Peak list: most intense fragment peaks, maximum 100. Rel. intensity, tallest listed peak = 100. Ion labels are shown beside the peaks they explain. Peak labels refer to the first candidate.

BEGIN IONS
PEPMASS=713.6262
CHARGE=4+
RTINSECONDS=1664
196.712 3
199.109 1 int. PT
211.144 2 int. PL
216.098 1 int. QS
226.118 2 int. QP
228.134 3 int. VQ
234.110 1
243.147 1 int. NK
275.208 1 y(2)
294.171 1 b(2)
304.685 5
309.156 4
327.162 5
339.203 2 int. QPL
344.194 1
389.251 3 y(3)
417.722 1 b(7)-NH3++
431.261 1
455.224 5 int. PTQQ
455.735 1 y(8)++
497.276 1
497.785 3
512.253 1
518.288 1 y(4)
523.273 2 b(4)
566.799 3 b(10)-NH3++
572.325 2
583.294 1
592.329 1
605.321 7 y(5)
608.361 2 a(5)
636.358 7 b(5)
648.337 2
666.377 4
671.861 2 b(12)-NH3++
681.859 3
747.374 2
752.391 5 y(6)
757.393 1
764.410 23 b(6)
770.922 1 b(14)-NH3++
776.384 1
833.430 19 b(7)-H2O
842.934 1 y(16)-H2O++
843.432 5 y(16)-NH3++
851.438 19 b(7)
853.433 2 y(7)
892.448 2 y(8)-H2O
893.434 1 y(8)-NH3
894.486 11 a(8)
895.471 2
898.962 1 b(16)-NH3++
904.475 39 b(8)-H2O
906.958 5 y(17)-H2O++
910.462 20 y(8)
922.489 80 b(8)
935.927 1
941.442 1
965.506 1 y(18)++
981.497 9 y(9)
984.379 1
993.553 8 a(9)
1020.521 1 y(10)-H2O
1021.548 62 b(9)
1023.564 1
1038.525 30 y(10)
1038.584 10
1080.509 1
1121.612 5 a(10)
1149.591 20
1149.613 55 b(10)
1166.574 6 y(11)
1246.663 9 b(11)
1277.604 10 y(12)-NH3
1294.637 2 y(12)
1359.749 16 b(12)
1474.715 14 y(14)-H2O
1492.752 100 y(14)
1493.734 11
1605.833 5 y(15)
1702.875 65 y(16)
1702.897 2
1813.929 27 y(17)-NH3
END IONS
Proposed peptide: HRQTIQSAVQPLPTQQGAGTFSENKK
Reliability: near certain, 99%
Could also be: n/a
Mods: none
Elemental formula: C122H199N39O40
Calculated mass: 2850.4737 Da
Bond coverage: 21 of 25
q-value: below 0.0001
Protein match: Linoleate diol synthase (SMACR_09193, A0A8S9A3N1)
Protein positions: 66-91
Species: Sordaria macrospora
Order taken from the database: H1-R2, Q3-T4, P13-T14

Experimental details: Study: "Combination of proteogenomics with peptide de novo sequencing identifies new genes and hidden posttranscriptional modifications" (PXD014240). The sample under study is from Sordaria macrospora. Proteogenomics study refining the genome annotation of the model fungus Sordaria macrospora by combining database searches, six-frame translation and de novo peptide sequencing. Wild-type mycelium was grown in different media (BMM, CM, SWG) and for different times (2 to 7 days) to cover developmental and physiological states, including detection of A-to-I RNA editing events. Experimental condition: strain: R19027 (wild type); genotype: wild type; genome: PRJNA391581; material: mycelium; time: 7 days; medium: BMM liquid medium; method: trypsin digestion, pH 8. Proteolysis was carried out with trypsin.